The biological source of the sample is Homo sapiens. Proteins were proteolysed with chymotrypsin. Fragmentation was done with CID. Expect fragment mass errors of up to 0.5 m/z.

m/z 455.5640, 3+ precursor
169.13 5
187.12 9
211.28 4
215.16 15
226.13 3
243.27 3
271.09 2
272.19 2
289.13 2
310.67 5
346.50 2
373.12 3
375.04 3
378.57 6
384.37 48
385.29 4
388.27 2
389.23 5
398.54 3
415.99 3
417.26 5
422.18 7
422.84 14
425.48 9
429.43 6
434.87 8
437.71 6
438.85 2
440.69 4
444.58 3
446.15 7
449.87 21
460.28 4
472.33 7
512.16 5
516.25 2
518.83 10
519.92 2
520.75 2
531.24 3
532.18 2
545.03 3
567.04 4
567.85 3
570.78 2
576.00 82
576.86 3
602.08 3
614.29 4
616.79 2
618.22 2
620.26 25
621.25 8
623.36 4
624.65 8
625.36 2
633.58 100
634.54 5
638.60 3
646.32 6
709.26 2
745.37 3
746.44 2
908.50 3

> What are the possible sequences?
* VDNKC[+57.0215]KC[+57.0215]ARIT: 0.99

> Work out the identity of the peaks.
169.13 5 ?
187.12 9 a2
211.28 4 ?
215.16 15 b2 or y2-H2O
226.13 3 ?
243.27 3 ?
271.09 2 ?
272.19 2 ?
289.13 2 ?
310.67 5 y5++
346.50 2 ?
373.12 3 ?
375.04 3 ?
378.57 6 ?
384.37 48 y9+++
385.29 4 ?
388.27 2 ?
389.23 5 y3
398.54 3 ?
415.99 3 ?
417.26 5 ?
422.18 7 ?
422.84 14 y10+++
425.48 9 ?
429.43 6 ?
434.87 8 ?
437.71 6 ?
438.85 2 ?
440.69 4 ?
444.58 3 ?
446.15 7 ?
449.87 21 prec-H2O+++
460.28 4 y4
472.33 7 ?
512.16 5 ?
516.25 2 ?
518.83 10 y8++
519.92 2 ?
520.75 2 ?
531.24 3 ?
532.18 2 ?
545.03 3 ?
567.04 4 ?
567.85 3 ?
570.78 2 ?
576.00 82 y9++
576.86 3 ?
602.08 3 ?
614.29 4 ?
616.79 2 ?
618.22 2 ?
620.26 25 y5
621.25 8 y5 iso1
623.36 4 b10++
624.65 8 ?
625.36 2 ?
633.58 100 y10++
634.54 5 ?
638.60 3 ?
646.32 6 ?
709.26 2 ?
745.37 3 b6
746.44 2 ?
908.50 3 y7